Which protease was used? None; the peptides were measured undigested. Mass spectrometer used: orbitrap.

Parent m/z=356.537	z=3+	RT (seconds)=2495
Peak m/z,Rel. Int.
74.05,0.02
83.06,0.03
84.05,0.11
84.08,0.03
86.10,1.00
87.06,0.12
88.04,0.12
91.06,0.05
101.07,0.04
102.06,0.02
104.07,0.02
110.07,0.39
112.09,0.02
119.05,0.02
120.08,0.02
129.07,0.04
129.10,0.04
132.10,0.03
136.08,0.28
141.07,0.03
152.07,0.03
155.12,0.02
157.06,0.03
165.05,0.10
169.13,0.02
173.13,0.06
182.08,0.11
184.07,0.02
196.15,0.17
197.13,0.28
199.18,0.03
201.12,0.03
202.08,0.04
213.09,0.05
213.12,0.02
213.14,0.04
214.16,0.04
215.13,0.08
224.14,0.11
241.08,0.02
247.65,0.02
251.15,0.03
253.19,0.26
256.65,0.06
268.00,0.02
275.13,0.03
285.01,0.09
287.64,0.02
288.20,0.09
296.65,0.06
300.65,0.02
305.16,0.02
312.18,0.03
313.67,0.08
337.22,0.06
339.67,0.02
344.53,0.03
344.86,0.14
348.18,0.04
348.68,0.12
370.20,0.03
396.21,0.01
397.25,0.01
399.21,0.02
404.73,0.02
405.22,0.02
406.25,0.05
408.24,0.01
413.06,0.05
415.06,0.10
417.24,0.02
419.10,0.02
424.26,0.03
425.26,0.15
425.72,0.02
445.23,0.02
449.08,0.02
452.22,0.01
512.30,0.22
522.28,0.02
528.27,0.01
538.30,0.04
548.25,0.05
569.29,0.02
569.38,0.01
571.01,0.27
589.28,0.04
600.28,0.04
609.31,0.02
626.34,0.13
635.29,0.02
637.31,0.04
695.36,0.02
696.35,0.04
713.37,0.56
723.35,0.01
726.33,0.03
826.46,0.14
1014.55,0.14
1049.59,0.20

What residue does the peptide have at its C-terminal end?
Leucine or isoleucine, symbol L/I.

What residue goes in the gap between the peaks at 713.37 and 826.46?
They sit 113.09 apart, and that matches leucine or isoleucine (L/I) (residue mass 113.08).

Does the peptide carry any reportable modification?
None to report.

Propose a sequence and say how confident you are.
* QLLSNSHRL [99%]

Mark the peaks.
84.05 imm. Q-NH3, 86.10 imm. L/I, 87.06 imm. N, 101.07 a_1, 110.07 imm. H, 112.09 imm. R-NH3, 132.10 y_1, 173.13 LS-CO internal, 184.07 SN-H2O internal, 201.12 LS internal, 202.08 SN internal, 214.16 a_2, 224.14 b_2-H2O, 247.65 y_4-H2O^2+, 256.65 y_4^2+, 288.20 y_2, 305.16 y_5-NH3^2+, 313.67 y_5^2+, 337.22 b_3-H2O, 348.18 y_6-H2O^2+, 348.68 y_6-NH3^2+, 404.73 y_7-H2O^2+, 405.22 y_7-NH3^2+, 408.24 y_3-NH3, 424.26 b_4-H2O, 425.26 y_3, 512.30 y_4, 538.30 b_5-H2O, 609.31 y_5-NH3, 626.34 y_5, 695.36 y_6-H2O, 696.35 y_6-NH3, 713.37 y_6, 826.46 y_7

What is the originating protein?
FERM domain-containing protein 6 (FRMD6, Q96NE9), residues 315 to 323.

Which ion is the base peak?
That's imm. L/I at m/z 86.10, in other words the immonium ion of leucine or isoleucine.

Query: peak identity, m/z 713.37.
m/z 713.37: y_6, the last 6 residues (SNSHRL), charge 1+.

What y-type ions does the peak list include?
y1, y2, y3, y4, y5, y6 and y7.